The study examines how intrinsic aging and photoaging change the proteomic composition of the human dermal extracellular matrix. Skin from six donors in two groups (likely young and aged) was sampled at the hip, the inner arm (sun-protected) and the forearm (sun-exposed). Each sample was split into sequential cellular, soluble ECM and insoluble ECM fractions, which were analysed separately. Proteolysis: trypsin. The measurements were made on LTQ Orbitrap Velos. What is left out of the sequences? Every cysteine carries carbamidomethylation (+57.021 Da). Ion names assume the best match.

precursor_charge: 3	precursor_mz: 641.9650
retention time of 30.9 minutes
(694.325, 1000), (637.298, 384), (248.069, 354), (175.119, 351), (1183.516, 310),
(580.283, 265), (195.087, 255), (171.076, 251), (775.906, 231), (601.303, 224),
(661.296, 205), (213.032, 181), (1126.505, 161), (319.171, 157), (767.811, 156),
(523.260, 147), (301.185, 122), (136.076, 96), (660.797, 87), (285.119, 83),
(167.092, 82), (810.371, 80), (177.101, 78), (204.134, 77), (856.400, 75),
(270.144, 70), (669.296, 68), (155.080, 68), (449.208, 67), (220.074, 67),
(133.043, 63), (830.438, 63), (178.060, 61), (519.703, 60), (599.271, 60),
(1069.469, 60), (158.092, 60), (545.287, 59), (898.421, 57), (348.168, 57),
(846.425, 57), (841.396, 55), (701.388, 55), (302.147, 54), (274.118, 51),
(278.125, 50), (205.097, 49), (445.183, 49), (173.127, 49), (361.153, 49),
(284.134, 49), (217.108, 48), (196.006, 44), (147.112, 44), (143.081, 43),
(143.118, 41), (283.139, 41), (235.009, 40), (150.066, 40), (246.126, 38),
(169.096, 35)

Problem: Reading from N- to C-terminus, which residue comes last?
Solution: It is arginine (R).

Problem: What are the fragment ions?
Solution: {"y1 +R": 175.119, "y3 +GS": 319.171, "y5 +GF": 523.260, "y6 +G": 580.283, "y7 +G": 637.298, "y8 +G": 694.325, "y9 +F": 841.396, "y10 +G": 898.421, "y13 +GGG": 1069.469, "y14 +G": 1126.505, "y15 +G": 1183.516, "y16(2+) +H": 660.797, "b2 +SC": 248.069, "b3 +L": 361.153, "y1-NH3": 158.092, "y3-NH3": 302.147, "y4-NH3": 449.208, "a2": 220.074, "int(HG-CO)": 167.092, "int(GF-CO)": 177.101, "int(HG)": 195.087, "int(GF)": 205.097, "imm(C(cam))": 133.043}

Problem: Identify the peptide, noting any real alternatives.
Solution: SCLSRHGGGGGGFGGGGFGSR - 90%

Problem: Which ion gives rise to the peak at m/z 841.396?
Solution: Ion: y9. m/z: 841.396. Corresponds to the last 9 residues (FGGGGFGSR), charge 1+.

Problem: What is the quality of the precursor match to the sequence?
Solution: m/z calculated: 641.9591. Resulting error: +9.2 ppm.